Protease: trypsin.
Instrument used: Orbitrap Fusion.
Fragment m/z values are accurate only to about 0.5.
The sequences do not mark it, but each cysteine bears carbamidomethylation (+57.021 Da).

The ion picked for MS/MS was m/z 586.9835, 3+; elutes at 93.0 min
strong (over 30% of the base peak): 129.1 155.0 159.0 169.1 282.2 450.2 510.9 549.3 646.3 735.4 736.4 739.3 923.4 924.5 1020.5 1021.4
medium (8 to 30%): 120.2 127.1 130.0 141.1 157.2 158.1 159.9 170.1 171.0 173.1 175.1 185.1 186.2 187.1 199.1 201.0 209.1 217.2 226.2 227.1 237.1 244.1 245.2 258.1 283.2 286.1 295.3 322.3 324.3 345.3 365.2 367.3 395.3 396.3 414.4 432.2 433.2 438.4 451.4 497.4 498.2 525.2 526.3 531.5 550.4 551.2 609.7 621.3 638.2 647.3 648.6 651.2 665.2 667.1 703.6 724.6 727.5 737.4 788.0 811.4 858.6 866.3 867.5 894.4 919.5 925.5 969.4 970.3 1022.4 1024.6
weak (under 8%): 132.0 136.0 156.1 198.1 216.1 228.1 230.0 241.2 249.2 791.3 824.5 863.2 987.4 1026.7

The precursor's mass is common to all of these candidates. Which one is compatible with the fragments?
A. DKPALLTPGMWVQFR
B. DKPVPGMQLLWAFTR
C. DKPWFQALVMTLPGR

Answer: A (DKPALLTPGMWVQFR).

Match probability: 0.99
Matched peaks: 120.2 Imm-F; 158.1 y(1)-17; 159.0 Imm-W; 175.1 y(1); 216.1 a(2); 227.1 b(2)-17; 244.1 b(2); 432.2 y(3)-18; 433.2 y(3)-17; 450.2 y(3); 451.4 y(3) iso1; 510.9 y(8)(2+); 525.2 b(5); 549.3 y(4); 550.4 y(4) iso1; 646.3 b(12)-18(2+); 735.4 y(5); 736.4 y(5) iso1; 739.3 b(7); 866.3 y(6); 923.4 y(7); 924.5 y(7) iso1; 1020.5 y(8); 1021.4 y(8) iso1; 1024.6 b(10)